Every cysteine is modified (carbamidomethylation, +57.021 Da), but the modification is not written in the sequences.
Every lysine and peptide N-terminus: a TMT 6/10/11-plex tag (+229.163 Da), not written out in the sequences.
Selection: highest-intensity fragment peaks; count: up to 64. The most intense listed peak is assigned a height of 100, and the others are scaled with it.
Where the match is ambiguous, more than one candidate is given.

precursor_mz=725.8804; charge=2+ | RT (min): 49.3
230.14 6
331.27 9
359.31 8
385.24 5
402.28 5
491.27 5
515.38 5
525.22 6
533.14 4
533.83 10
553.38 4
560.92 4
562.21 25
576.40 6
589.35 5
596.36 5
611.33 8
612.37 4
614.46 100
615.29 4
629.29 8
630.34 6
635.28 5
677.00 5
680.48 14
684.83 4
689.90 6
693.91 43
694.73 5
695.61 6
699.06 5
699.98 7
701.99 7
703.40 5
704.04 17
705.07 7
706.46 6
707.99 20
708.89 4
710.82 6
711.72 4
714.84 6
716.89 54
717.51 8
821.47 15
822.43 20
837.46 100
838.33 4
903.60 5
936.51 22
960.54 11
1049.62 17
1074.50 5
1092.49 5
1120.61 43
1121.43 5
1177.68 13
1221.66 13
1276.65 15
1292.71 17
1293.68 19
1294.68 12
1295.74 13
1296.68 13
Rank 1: TCGSSDVLAGVR (near certain, 99%)
Molecular formula: C56[13C]4H104N17[15N]O21S
Theoretical neutral mass: 1449.7449 Da
Intensity explained: 51%
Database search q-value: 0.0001
Taxon: Homo sapiens
Order taken from the database: S5-D6, A9-G10
Annotated peaks: 331.27 y3 or b1, 385.24 y4-NH3, 402.28 y4, 491.27 b2, 515.38 y5, 560.92 y11++, 614.46 y6, 615.29 y6 13C, 635.28 b4, 716.89 p-H2O++, 837.46 b6, 838.33 b6 13C, 903.60 y9, 936.51 b7, 960.54 y10, 1049.62 b8, 1120.61 y11, 1121.43 y11 13C, 1177.68 b10, 1276.65 b11

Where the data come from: Sample from Homo sapiens. Sample conditions: run type: fraction series; strain: Jurkat; material: cells; health: T-cell acute lymphoblastic leukemia cell line; time: 4 hours; tmt channels: vehicle (DMSO) x3, ALV1 1 µM, ALV2 1 µM; fraction: 14. Digested with trypsin. Acquisition: CID on Orbitrap Fusion Lumos. The fragment scans are low resolution (about ±0.5 m/z).